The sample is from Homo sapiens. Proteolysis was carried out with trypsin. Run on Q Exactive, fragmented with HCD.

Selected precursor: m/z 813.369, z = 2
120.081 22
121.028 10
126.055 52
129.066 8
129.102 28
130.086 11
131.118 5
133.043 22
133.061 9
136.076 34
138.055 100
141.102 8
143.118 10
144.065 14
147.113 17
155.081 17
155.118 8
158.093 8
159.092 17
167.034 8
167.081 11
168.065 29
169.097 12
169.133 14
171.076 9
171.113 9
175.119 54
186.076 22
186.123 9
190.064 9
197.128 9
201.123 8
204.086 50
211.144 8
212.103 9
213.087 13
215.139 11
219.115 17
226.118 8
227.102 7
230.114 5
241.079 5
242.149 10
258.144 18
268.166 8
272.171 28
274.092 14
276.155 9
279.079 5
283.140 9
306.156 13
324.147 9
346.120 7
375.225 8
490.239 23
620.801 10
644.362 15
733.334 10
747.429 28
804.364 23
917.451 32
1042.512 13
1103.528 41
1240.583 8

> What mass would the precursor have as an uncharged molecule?
Neutral mass = 2 × (m/z − 1.00728) = 1624.723 Da.

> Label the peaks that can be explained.
175.119 = y1 +R | 490.239 = y3 +WE | 733.334 = y5 +QD | 804.364 = y6 +A | 917.451 = y7 +L | 1103.528 = y8 +W | 1240.583 = y9 +H | 620.801 = y9^2 | 158.093 = y1-NH3 | 190.064 = a2 | 306.156 = int. PAH | 159.092 = Imm-W

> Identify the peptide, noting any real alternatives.
NCPAHWLAQDWER
Reliability: 98%

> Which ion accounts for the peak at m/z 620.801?
The ion at m/z 620.801 is y9^2, corresponding to the last 9 residues (HWLAQDWER), charge 2+.